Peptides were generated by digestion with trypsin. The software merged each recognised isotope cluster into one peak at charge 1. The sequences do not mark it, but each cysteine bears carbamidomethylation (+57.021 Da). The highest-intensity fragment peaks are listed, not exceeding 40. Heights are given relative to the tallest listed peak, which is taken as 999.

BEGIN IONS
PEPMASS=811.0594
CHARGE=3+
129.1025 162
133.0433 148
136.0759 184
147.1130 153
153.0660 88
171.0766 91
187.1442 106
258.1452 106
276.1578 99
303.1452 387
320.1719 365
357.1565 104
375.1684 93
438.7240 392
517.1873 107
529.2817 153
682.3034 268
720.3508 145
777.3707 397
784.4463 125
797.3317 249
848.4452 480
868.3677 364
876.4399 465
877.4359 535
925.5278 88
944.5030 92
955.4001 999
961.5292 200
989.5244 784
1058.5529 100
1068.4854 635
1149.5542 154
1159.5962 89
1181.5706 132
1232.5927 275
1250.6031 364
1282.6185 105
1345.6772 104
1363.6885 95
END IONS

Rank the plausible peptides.
YRPGVM(+15.99)GVLCTLLSADNEYEK
Confidence: 0.99

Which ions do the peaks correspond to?
- 129.1025: y1-H2O
- 133.0433: imm. C(cam)
- 136.0759: imm. Y
- 147.1130: y1
- 258.1452: y2-H2O
- 276.1578: y2
- 303.1452: b2-NH3
- 320.1719: b2
- 357.1565: internal-LCT-H2O
- 375.1684: internal-LCT
- 438.7240: b8(2+)
- 682.3034: y5
- 720.3508: b6
- 777.3707: b7
- 797.3317: y6
- 848.4452: a8
- 868.3677: y7
- 876.4399: b8
- 925.5278: b9-CH4SO
- 955.4001: y8
- 961.5292: a9
- 989.5244: b9
- 1068.4854: y9
- 1149.5542: b10
- 1181.5706: y10
- 1232.5927: b11-H2O
- 1250.6031: b11
- 1282.6185: y11
- 1345.6772: b12-H2O
- 1363.6885: b12

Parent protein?
Signal recognition particle subunit SRP72 (SFRICE_007938, A0A2H1V6P4, Spodoptera frugiperda), residues 392 to 412 (not unique: other genes encoding it, 1).

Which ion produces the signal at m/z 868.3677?
Peak m/z 868.3677 -> y7: the last 7 residues (ADNEYEK), charge 1+.